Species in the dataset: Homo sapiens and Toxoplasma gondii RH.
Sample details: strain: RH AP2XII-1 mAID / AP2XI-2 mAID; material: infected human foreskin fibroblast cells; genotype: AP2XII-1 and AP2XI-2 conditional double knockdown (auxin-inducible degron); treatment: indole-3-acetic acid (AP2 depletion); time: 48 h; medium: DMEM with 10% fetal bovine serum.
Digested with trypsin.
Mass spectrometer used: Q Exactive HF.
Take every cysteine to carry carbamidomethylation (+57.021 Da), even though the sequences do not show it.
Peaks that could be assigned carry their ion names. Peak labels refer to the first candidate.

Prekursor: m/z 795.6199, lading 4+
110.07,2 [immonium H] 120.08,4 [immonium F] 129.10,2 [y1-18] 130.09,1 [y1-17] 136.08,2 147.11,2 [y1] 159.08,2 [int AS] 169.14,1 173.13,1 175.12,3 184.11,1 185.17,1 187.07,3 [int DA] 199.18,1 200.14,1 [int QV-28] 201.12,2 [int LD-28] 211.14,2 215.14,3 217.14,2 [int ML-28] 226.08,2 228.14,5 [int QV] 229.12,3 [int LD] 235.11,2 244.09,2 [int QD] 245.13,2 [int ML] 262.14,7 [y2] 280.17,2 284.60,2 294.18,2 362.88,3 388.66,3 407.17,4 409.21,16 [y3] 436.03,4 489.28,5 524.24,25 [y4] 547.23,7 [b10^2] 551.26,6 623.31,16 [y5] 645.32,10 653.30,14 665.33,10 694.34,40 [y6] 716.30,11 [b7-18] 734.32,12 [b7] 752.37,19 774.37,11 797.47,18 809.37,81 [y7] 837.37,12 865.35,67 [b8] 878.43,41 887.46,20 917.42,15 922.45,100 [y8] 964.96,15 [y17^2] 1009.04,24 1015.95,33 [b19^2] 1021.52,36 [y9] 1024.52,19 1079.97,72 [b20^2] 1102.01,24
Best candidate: M[Oxidation]KGQDASMLDASAVEHEVDQVLDAVDFDK - very strong
Chemical formula: C133H211N35O51S2 | Monoisotopic mass: 3178.4435 Da | Matched intensity: 66% | Backbone bonds with an ion: 14 of 28 | Observed mass: 3178.450 Da